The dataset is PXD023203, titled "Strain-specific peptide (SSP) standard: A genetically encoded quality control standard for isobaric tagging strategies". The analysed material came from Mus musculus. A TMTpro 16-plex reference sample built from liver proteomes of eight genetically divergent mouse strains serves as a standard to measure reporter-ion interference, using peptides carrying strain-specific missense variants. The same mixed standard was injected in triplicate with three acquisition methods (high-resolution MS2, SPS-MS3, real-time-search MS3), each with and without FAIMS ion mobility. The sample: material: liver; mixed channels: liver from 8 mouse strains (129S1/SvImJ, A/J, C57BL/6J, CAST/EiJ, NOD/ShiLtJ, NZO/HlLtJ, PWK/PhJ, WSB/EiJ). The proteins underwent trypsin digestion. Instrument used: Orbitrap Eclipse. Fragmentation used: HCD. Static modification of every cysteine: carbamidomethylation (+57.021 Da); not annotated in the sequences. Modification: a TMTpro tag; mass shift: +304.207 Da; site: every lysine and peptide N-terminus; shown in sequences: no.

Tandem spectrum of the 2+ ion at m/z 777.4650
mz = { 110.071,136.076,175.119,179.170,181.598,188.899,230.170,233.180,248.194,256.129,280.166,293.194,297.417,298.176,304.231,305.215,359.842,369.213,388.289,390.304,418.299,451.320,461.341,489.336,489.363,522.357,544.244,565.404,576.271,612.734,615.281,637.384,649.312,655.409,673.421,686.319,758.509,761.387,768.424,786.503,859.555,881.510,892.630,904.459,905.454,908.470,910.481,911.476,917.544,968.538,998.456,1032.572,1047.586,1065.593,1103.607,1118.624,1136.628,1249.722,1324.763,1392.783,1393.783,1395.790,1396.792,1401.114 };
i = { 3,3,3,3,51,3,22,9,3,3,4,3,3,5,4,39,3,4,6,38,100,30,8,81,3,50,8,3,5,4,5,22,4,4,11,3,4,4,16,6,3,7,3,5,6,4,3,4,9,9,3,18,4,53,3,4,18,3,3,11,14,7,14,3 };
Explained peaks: 256.13 (internal-APS); 280.17 (internal-PSL-18); 298.18 (internal-PSL); 305.22 (whole tag); 369.21 (internal-APSL); 390.30 (a1); 418.30 (b1); 451.32 (y1); 461.34 (a2); 489.34 (b2); 522.36 (y2); 544.24 (internal-PSLMD); 615.28 (internal-PSLMDA); 637.38 (y3); 655.41 (b4-18); 673.42 (b4); 758.51 (a5); 768.42 (y4); 786.50 (b5); 881.51 (y5); 917.54 (b6); 968.54 (y6); 1032.57 (b7); 1047.59 (y7-18); 1065.59 (y7); 1103.61 (b8); 1118.62 (y8-18); 1136.63 (y8)
Proposed peptide: LAPSLMDAK
Posterior probability: 99%
Modified residues: only the fixed ones
Calculated monoisotopic mass: 1552.9144 Da
Precursor error: +0.7 ppm
Intensity explained: 71%
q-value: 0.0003
Protein's organism: Mus musculus
Order taken from the database: none